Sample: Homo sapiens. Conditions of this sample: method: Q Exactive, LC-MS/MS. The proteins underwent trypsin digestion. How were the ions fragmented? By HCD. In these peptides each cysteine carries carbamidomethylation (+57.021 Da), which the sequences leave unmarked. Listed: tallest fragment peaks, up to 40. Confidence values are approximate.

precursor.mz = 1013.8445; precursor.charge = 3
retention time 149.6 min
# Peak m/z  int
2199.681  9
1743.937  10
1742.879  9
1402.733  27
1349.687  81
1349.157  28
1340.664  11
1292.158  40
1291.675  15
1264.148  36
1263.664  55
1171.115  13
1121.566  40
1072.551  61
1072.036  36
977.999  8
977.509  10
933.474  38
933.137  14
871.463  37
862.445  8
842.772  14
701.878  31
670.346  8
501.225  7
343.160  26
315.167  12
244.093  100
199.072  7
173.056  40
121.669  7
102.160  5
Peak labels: 1402.733 -> y12; 701.878 -> y12²⁺; 871.463 -> y15²⁺ +PIE; 1072.036 -> y19²⁺; 1121.566 -> y20²⁺ +V; 1171.115 -> y21²⁺ +V; 1291.675 -> y24²⁺ +GPS; 1349.157 -> y25²⁺ +N[+0.9840]; 173.056 -> b2 +DG; 244.093 -> b3 +A; 343.160 -> b4 +V; 977.509 -> y17-NH3²⁺; 1340.664 -> y25-NH3²⁺; 315.167 -> a4
Top hit: DGAVN[+0.9840]GPSVVGDQTPIEPQTSIERLTETK
Match confidence: 85%
Competing matches: none of these (confidence 15%)
Molecular formula: C128H211N35O50 | Monoisotopic mass: 3038.5044 Da | Mass error: +2.4 ppm | Protein match: Nuclear autoantigenic sperm protein (NASP, P49321) | Position in protein: 377-405 | Taxon: Homo sapiens | Stretches of unproven order: D1-G2, G6-S8, G11-T14, P15-E17, P18-K29